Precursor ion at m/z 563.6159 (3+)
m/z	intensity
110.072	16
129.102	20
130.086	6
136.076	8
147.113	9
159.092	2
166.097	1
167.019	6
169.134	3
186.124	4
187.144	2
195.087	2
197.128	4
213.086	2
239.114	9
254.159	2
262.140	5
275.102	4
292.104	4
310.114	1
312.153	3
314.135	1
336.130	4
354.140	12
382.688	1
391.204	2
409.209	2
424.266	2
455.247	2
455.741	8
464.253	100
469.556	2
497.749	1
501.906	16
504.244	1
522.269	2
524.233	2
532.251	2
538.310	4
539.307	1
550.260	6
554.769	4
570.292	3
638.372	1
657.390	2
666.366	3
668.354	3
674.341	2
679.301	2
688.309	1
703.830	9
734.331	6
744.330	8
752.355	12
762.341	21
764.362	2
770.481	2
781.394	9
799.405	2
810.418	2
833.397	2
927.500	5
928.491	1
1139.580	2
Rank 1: HTDPVPDPRAVNQDK
Est. probability: 0.99
Alternatives: nothing close
Intensity explained: 70%; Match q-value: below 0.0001; Protein: Sarcoplasmic/endoplasmic reticulum calcium ATPase 2 (ATP2A2, P16615); Location: 190-204; Taxon: Homo sapiens; Neutral mass: 1687.826 Da; Order not shown by the fragments: H1-T2, P4-V5, P6-D7, P8-R9, A10-V11, N12-Q13
What each peak is:
110.072	16	H immonium
129.102	20	y1-H2O+
130.086	6	y1-NH3+
136.076	8	n/a
147.113	9	y1+
159.092	2	n/a
166.097	1	n/a
167.019	6	n/a
169.134	3	internal PV-CO
186.124	4	n/a
187.144	2	n/a
195.087	2	n/a
197.128	4	internal PV
213.086	2	internal DP
239.114	9	b2+
254.159	2	internal PR
262.140	5	y2+
275.102	4	n/a
292.104	4	n/a
310.114	1	n/a
312.153	3	internal DPV
314.135	1	internal TDP
336.130	4	b3-H2O+
354.140	12	b3+
382.688	1	n/a
391.204	2	n/a
409.209	2	internal DPVP
424.266	2	internal PRAV
455.247	2	y8-H2O++
455.741	8	y8-NH3++
464.253	100	y8++
469.556	2	n/a
497.749	1	n/a
501.906	16	n/a
504.244	1	y4+
522.269	2	a5+
524.233	2	n/a
532.251	2	b5-H2O+
538.310	4	internal PRAVN
539.307	1	n/a
550.260	6	b5+
554.769	4	n/a
570.292	3	y10++
638.372	1	n/a
657.390	2	n/a
666.366	3	internal PRAVNQ
668.354	3	y12++
674.341	2	y6+
679.301	2	n/a
688.309	1	n/a
703.830	9	n/a
734.331	6	n/a
744.330	8	b7-H2O+
752.355	12	n/a
762.341	21	b7+
764.362	2	n/a
770.481	2	n/a
781.394	9	n/a
799.405	2	n/a
810.418	2	n/a
833.397	2	n/a
927.500	5	y8+
928.491	1	n/a
1139.580	2	y10+

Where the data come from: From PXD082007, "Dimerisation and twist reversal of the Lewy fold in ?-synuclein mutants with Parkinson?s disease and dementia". The sample was prepared from Homo sapiens. The digest was prepared with trypsin. Fragmentation used: HCD.